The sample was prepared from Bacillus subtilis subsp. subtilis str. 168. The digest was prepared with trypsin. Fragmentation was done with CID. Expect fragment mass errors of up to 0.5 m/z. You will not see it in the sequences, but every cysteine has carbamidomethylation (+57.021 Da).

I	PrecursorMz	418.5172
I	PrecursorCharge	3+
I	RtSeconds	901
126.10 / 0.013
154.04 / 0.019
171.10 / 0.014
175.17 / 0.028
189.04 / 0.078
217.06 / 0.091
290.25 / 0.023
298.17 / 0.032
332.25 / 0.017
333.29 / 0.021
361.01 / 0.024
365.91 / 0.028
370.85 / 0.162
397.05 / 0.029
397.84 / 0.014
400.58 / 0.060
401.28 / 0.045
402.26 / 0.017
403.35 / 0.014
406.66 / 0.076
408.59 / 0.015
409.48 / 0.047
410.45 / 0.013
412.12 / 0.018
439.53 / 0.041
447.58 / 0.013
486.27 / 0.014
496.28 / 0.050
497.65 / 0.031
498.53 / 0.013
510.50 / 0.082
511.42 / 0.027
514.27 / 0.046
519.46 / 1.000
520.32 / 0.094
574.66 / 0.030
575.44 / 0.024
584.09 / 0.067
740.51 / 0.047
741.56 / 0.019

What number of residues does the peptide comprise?
A total of 10 residues.

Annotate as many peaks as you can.
ion	m/z
y1 +R	175.17
y3 +TG	333.29
y6 +PFY	740.51
y7^2 +H	439.53
y8^2 +C	519.46
y9^2 +E	584.09
b2 +SE	217.06
b4 +CH	514.27
y8-H2O^2	510.50
y6^2 or b6-H2O^2	370.85
y6 isotope	741.56

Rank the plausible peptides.
SECHPFYTGR [secure]